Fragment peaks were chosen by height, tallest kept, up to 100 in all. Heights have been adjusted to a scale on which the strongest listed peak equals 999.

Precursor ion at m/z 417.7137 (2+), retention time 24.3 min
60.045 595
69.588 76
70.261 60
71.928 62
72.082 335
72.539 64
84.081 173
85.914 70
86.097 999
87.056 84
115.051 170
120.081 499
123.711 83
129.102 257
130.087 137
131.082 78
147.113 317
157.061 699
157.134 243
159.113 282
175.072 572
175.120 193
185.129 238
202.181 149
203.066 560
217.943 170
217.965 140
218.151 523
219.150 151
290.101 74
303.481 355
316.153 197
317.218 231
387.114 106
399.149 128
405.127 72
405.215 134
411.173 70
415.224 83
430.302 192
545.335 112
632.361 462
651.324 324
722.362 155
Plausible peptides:
* SDSDIVAK	99%
Monoisotopic mass: 833.4131 Da
Precursor mass error: -0.3 ppm
Explained intensity: 55%
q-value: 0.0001
Source protein: U1 small nuclear ribonucleoprotein A (snf, P43332)
Position in protein: 86-93
Organism: Drosophila melanogaster
Precursor neutral mass: 833.413 Da
Labelled peaks: a1 at 60.045; Imm-V at 72.082; Imm-K-NH3 at 84.081; Imm-L/I at 86.097; y1-H2O at 129.102; y1-NH3 at 130.087; y1 at 147.113; a2 at 175.072; b2 at 203.066; y2 at 218.151; b3 at 290.101; internal SDI at 316.153; y3 at 317.218; b4-H2O at 387.114; b4 at 405.127; y4 at 430.302; y5 at 545.335; y6 at 632.361

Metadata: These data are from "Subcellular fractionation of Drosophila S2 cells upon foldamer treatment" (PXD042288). Material from Drosophila melanogaster was analysed. Recorded for this sample: material: cultured cells; medium: Schneider's Drosophila medium; time: 48 h. Proteolysis was carried out with trypsin. MS2 spectra: HCD, acquired on Q Exactive HF.